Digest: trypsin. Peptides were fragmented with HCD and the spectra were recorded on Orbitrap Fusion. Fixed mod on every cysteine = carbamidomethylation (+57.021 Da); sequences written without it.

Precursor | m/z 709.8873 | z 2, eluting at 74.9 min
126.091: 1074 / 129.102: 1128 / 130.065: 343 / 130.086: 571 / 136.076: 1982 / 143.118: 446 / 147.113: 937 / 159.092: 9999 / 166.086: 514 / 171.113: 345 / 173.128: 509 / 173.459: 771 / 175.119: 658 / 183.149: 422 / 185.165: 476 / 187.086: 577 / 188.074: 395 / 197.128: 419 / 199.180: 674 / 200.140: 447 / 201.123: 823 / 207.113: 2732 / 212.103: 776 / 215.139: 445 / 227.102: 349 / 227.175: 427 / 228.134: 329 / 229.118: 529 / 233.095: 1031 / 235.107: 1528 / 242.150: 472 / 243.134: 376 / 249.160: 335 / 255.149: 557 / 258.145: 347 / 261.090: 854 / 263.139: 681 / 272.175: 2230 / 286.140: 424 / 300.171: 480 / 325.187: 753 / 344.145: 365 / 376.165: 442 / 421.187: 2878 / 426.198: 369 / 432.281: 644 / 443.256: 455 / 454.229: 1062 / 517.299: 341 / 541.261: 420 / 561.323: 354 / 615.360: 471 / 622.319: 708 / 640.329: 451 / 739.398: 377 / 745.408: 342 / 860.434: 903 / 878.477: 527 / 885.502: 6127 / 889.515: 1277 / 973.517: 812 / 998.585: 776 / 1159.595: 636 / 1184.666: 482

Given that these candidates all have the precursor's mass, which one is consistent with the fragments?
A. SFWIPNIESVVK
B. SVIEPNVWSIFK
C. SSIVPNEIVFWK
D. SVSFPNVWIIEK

Candidate A: SFWIPNIESVVK. How many b and y ions does each candidate match? 9 for A, 3 for B, 1 for C and 2 for D.

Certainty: 99%
Fragment matches:
y1-H2O: 129.102
y1-NH3: 130.086
y1: 147.113
W immonium: 159.092
internal-NI-CO: 200.140
a2: 207.113
internal-PN: 212.103
internal-IE-CO: 215.139
internal-NI: 228.134
b2: 235.107
internal-IE: 243.134
internal-WI-CO: 272.175
internal-WI: 300.171
internal-IPN: 325.187
b3: 421.187
y4: 432.281
y8^2: 443.256
internal-PNIE: 454.229
internal-PNIES: 541.261
y5: 561.323
internal-PNIESV: 640.329
y8: 885.502
y9: 998.585
y10: 1184.666